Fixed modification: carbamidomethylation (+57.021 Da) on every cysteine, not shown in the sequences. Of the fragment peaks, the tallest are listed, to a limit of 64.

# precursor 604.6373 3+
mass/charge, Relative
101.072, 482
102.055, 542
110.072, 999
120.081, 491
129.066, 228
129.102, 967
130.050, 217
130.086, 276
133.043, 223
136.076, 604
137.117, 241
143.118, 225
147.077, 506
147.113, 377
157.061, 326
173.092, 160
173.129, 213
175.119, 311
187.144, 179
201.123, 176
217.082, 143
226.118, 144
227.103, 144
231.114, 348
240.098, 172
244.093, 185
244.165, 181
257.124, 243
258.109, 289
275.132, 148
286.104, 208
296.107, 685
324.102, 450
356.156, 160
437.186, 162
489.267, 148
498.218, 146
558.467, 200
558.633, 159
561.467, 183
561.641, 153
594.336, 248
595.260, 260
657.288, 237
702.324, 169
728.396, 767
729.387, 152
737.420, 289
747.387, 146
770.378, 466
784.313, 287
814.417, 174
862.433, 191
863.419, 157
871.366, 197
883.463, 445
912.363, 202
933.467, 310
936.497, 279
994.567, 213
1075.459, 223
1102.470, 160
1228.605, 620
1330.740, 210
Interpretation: SSEPPPPPPPQQVAQQQ (0.90)
Formula: C79H122N22O27
Mass error: +2.8 ppm
Backbone bonds with an ion: 4 of 16
Protein: Chromodomain-helicase-DNA-binding protein 4 (CHD4, A0A8V0ZGB8)
Position in protein: 1900-1916
Protein's organism: Gallus gallus
Neutral mass: 1810.890 Da
Order taken from the database: S1-P5, P7-Q15
Fragment ions:
| m/z | ion |
|---|---|
| 101.072 | Q immonium |
| 102.055 | E immonium |
| 129.066 | y(1)-H2O |
| 130.050 | y(1)-NH3 |
| 147.077 | y(1) |
| 157.061 | b(2)-H2O |
| 257.124 | y(2)-H2O |
| 258.109 | y(2)-NH3 |
| 275.132 | y(2) |
| 286.104 | b(3)-H2O |
| 498.218 | b(5) |
| 595.260 | b(6) |

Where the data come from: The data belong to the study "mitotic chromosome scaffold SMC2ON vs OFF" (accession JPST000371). The analysed material came from Gallus gallus. The proteins were cleaved with trypsin. Measured on LTQ Orbitrap Velos.